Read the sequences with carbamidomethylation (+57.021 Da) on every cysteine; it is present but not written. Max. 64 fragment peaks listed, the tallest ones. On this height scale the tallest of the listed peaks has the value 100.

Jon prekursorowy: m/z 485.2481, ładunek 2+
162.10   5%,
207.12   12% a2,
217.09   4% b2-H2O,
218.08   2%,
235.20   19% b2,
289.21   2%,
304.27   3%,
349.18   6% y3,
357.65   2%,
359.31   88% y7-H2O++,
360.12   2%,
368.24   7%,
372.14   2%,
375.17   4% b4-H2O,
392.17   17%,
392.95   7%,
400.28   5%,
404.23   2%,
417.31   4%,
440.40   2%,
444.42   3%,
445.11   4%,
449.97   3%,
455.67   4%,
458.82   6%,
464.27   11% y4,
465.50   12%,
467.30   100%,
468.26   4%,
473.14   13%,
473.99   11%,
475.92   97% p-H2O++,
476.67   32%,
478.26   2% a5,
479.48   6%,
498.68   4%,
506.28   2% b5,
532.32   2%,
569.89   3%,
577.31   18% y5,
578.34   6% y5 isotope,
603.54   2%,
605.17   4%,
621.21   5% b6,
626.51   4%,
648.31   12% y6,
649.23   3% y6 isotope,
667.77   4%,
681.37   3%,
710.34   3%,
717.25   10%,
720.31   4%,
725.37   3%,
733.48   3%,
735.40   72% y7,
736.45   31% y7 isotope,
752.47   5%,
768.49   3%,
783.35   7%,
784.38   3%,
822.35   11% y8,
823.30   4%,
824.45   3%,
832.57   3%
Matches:
* FSSALDTTK (0.99)
Modifications: none | Chemical formula: C42H68N10O16 | Theoretical neutral mass: 968.4815 Da | Matched intensity: 54% | Bond coverage: 6 of 8 | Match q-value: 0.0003 | Taxon: Ceratopteris richardii | Precursor neutral mass: 968.482 Da | Residues the ladder does not order: T7-K9

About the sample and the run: Organism of origin: Ceratopteris richardii. The sample: run type: fraction series; material: frond extract; extract: native extract, size exclusion chromatography. Digestion of the proteins employed trypsin. Mass spectrometer: Orbitrap Fusion. Low-resolution MS/MS; allow 0.5 m/z on fragment masses.